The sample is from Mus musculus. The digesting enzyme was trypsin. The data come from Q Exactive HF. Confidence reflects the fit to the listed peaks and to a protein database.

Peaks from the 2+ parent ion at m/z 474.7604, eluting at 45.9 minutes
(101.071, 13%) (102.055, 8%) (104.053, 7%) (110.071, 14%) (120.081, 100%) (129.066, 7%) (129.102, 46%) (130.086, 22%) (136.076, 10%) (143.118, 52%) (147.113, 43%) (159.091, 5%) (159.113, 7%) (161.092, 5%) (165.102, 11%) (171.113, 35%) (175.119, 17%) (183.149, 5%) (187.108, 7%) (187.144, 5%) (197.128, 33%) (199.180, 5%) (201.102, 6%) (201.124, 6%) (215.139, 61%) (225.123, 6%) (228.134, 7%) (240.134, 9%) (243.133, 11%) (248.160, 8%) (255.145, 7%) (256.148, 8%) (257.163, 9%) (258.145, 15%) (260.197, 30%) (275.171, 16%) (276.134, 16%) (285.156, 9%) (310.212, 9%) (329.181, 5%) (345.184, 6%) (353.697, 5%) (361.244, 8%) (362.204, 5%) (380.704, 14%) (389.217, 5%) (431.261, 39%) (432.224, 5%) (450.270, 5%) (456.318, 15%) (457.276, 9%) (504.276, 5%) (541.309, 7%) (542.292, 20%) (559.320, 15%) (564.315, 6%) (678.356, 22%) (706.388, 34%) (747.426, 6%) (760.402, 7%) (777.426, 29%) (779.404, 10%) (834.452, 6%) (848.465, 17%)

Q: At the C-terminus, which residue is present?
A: Lysine, written K.

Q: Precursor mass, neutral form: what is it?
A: It is 947.506 Da, since (m/z − 1.00728) × 2 gives that value.

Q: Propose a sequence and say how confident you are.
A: ELFQGVQK - 99%

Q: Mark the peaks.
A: 147.113: y1, 275.171: y2, 431.261: y4, 559.320: y5, 706.388: y6, 353.697: y6++, 243.133: b2, 129.102: y1-H2O, 130.086: y1-NH3, 257.163: y2-H2O, 258.145: y2-NH3, 542.292: y5-NH3, 345.184: y6-NH3++, 225.123: b2-H2O, 102.055: a1, 215.139: a2, 362.204: a3, 228.134: int VQ, 276.134: int FQ, 285.156: int QGV, 389.217: int LFQ, 432.224: int FQGV, 101.071: imm. Q, 120.081: imm. F

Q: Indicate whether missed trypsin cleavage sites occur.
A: Missed sites: 0.

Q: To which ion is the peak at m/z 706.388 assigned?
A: At m/z 706.388 the ion is y6, which denotes the last 6 residues (FQGVQK), charge 1+.

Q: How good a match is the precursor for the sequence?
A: Compared with the calculated m/z (474.7611), the error amounts to -1.5 ppm.